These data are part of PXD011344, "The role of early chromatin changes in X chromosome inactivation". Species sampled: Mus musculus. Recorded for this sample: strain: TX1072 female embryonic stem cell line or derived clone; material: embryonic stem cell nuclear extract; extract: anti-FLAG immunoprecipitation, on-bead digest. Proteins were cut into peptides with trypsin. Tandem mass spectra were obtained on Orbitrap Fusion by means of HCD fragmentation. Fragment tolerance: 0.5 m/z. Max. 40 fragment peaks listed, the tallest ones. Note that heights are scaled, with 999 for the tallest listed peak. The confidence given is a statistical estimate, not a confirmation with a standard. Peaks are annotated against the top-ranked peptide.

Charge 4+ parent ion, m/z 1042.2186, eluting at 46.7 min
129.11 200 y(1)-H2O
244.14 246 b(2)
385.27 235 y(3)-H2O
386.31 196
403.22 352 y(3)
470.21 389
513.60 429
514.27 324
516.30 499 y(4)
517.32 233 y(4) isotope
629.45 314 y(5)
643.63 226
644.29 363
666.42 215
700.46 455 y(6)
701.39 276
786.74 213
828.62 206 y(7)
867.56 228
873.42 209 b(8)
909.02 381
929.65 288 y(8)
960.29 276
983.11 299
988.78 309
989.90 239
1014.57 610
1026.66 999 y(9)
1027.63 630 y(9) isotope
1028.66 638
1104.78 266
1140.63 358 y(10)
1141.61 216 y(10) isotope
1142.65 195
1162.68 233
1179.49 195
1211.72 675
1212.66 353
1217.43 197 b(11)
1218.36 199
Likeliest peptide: DQSNKQGDETNSVGEEGTATQDTSSQDSENPTQALLQQK (confidence 0.90)
Modifications: none
Chemical formula: C164H265N51O76
Theoretical neutral mass: 4164.8439 Da
Share of listed intensity explained: 42%
Source protein: Protein NYNRIN (Nynrin, Q5DTZ0)
Protein positions: 287-325
Species: Mus musculus